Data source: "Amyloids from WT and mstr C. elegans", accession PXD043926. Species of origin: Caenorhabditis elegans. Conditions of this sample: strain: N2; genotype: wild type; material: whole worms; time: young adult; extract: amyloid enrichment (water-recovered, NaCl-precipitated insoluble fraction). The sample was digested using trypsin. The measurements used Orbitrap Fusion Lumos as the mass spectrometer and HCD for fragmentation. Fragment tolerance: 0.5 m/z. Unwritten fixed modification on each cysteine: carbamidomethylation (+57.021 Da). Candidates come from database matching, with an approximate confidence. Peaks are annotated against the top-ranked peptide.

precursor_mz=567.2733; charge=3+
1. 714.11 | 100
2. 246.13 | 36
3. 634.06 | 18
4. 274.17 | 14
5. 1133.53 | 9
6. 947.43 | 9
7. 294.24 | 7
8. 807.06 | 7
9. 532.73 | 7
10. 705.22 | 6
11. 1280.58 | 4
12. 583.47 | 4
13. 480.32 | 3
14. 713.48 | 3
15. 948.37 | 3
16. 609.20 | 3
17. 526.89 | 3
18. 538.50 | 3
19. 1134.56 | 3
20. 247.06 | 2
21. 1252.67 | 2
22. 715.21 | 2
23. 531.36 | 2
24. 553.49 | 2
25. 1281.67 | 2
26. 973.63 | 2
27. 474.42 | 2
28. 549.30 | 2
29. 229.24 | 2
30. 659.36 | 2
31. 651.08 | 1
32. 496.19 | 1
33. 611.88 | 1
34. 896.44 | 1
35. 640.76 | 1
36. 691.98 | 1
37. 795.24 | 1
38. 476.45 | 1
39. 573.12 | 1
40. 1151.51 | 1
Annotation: 246.13 is a2; 274.17 is b2; 294.24 is y2; 480.32 is y3; 526.89 is y7^2+; 538.50 is y11^3+; 583.47 is y8^2+; 609.20 is y4; 634.06 is y9^2+; 714.11 is y10^2+; 807.06 is y11^2+; 896.44 is y6
Peptide matches: {"SWCTLRTWEWFK": 0.99}
Modifications: only the fixed ones
Precursor mass error: +0.2 ppm
Matched intensity: 72%
Protein match: Myosin-4 (unc-54, P02566)
Position in protein: 829-840
Protein's organism: Caenorhabditis elegans
Neutral mass: 1698.798 Da
Order not shown by the fragments: T7-W8, F11-K12